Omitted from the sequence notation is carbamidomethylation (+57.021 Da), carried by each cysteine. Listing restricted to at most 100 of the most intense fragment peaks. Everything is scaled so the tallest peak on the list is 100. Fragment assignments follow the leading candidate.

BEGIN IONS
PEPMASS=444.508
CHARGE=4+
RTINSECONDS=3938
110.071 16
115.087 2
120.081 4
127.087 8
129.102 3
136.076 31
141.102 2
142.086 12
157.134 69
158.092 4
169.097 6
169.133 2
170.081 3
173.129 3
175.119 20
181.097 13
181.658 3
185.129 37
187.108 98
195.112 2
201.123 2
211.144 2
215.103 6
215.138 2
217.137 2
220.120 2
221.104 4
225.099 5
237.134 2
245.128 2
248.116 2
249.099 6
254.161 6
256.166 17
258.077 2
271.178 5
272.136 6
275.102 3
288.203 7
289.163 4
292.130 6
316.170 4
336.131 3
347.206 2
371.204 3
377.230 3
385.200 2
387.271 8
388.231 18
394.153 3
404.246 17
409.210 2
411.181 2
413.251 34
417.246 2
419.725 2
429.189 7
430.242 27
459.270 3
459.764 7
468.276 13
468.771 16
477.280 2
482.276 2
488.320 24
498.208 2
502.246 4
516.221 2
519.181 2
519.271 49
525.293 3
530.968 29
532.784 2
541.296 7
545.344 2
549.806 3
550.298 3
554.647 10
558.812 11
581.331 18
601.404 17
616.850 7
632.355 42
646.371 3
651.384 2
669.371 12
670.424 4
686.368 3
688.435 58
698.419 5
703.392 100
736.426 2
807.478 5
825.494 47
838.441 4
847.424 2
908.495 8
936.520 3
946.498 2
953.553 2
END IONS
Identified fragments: 175.119 y1 +R, 430.242 y4 +PAS, 838.441 y8, 419.725 y8^2, 669.371 y12^2, 530.968 y14^3 +PR, 554.647 y15^3 +A, 185.129 b2 +LA, 158.092 y1-NH3, 245.128 y2-NH3, 157.134 a2, 409.210 internal-PPVD, 120.081 immonium F
Candidates:
- LAPRPVFRPPVDPASR: 0.90
Modified residues: none
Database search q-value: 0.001
Protein: Probable serine protease HtrA1 (htrA1, O06291)
Residues: 41-56
Probable second peptide in the scan: DVYQHSLTVLR (3+), giving 215.103 b2, 288.203 y2, 387.271 y3, 488.320 y4, 601.404 y5, 688.435 y6, 825.494 y7, 953.553 y8

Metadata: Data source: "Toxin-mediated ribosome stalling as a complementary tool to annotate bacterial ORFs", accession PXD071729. This sample is of Mycobacterium tuberculosis H37Rv origin. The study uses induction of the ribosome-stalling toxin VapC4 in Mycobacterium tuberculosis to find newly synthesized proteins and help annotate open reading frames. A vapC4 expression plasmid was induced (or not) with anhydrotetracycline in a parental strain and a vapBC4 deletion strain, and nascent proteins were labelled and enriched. Cleaved with trypsin. The measurements were made on Orbitrap Eclipse.